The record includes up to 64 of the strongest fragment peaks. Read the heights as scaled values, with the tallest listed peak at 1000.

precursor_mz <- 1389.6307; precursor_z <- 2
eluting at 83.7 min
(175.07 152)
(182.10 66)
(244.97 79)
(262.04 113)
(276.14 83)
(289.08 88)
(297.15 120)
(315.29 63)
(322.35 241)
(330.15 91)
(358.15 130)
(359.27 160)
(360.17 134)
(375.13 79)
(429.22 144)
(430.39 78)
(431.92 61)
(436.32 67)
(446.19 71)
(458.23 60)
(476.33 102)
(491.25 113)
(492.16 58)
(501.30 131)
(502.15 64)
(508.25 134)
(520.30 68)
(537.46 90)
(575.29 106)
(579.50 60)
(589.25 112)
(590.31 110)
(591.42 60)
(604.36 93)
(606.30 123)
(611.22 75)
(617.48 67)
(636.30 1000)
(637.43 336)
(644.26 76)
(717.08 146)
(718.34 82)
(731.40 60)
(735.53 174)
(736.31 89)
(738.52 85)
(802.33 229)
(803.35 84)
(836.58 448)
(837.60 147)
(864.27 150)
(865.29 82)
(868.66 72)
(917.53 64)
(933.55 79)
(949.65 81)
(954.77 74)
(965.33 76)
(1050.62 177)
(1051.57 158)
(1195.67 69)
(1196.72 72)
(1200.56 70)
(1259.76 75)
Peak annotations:
y1 175.07
b2 276.14
y2 322.35
b3-NH3 358.15
b3 375.13
b4-NH3 429.22
b4 446.19
y4-NH3 491.25
y4 508.25
y5 579.50
b5-NH3 589.25
b5 606.30
y6 636.30
y6 iso1 637.43
y7-NH3 718.34
y7 735.53
y8 836.58
y8 iso1 837.60
y9 949.65
y10 1050.62
Interpretation: QFVAC(cam)QMTPAQYDSTTLTVGAGEFR - 90%
PTMs: carbamidomethylation on C5
Precursor error: -11.5 ppm
Bonds covered: 13 of 24
Measured neutral mass: 2777.247 Da
Order not shown by the fragments: Q1-F2, Q6-T15, G22-E23

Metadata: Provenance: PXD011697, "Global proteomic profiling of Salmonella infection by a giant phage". Recorded for this sample: organism: Salmonella enterica serovar Typhimurium; material: cells; medium: M9CA medium with glucose. Enzyme: trypsin. The mass spectrometer was Orbitrap Fusion Lumos. Fragments were measured at unit resolution, so match them within 0.5 m/z.